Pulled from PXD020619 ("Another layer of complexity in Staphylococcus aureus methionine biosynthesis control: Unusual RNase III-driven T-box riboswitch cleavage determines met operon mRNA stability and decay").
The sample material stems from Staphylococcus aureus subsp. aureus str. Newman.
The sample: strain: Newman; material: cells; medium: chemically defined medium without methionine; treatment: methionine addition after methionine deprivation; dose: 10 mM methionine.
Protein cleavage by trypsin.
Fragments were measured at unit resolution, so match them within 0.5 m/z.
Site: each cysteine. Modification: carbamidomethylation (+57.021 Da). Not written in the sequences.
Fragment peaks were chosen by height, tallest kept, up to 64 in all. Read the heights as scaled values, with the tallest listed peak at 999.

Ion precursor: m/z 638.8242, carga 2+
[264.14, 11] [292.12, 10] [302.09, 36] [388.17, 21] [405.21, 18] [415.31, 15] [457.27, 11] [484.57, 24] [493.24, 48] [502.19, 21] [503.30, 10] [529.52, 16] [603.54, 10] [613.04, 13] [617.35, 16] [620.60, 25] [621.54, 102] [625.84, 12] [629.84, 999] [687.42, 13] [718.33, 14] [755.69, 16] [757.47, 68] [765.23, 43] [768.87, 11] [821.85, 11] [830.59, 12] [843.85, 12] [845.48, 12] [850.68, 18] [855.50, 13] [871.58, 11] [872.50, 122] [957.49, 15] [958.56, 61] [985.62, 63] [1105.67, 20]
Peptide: QYLDNNNLFK[Label:13C(6)15N(2)] 0.99
Formula: C51[13C]6H85N13[15N]2O18 | Monoisotopic mass: 1275.6339 Da | Intensity explained: 74% | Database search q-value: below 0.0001 | Protein match: Molybdenum ABC transporter, periplasmic molybdate-binding protein (modA, A0A0H3K9Z9) | Species: Staphylococcus aureus | Neutral mass: 1275.634 Da | Residues the ladder does not order: Q1-Y2, L8-K10
Fragment assignments:
b3-NH3+	388.17
y3+	415.31
y8++	493.24
b4-H2O+	502.19
parent-H2O++	629.84
y6+	757.47
y7+	872.50
b8-NH3+	958.56
y8+	985.62
b9-NH3+	1105.67